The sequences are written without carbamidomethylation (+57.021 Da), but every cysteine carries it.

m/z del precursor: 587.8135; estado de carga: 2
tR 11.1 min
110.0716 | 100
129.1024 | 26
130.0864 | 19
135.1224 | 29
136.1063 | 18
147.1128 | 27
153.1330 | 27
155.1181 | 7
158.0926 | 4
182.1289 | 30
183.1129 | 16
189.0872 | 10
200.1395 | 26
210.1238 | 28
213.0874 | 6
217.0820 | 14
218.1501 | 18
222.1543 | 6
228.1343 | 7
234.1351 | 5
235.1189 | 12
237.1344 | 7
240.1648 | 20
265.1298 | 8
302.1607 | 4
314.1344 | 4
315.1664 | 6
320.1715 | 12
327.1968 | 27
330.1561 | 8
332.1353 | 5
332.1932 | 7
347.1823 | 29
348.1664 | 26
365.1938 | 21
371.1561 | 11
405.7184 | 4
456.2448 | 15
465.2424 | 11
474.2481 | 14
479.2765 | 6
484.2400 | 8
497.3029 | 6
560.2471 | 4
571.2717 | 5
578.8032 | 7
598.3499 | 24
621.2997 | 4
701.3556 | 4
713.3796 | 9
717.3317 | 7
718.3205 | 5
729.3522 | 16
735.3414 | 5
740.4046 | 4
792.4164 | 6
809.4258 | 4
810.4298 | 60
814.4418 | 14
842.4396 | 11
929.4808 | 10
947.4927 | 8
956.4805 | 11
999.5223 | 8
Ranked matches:
1. QVHPDTGISSK(+6.02) [0.99]
Mods: a heavy SILAC label on K11
Mass error: +3.3 ppm
Intensity explained: 68%
Order taken from the database: Q1-V2
Annotation:
ion	m/z
Imm-H	110.0716
y1-H2O	135.1224
y1-NH3	136.1063
y1	153.1330
internal-DT-CO	189.0872
a2	200.1395
b2-H2O	210.1238
internal-PD	213.0874
internal-DT	217.0820
y2-H2O	222.1543
b2	228.1343
internal-HP	235.1189
internal-VH	237.1344
y2	240.1648
internal-PDT	314.1344
y3	327.1968
b3-H2O	347.1823
b3-NH3	348.1664
b3	365.1938
internal-PDTG	371.1561
y8++	405.7184
y9-H2O++	465.2424
y9++	474.2481
internal-PDTGI	484.2400
y5	497.3029
b5-NH3	560.2471
internal-PDTGIS	571.2717
p-H2O++	578.8032
y6	598.3499
y7	713.3796
b7-H2O	717.3317
b7-NH3	718.3205
b7	735.3414
y8-H2O	792.4164
y8	810.4298
y9-H2O	929.4808
y9	947.4927

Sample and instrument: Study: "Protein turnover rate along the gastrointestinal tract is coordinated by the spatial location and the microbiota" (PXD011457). The sample derives from Mus musculus. The proteins had been digested by trypsin. Fragmentation was done with HCD.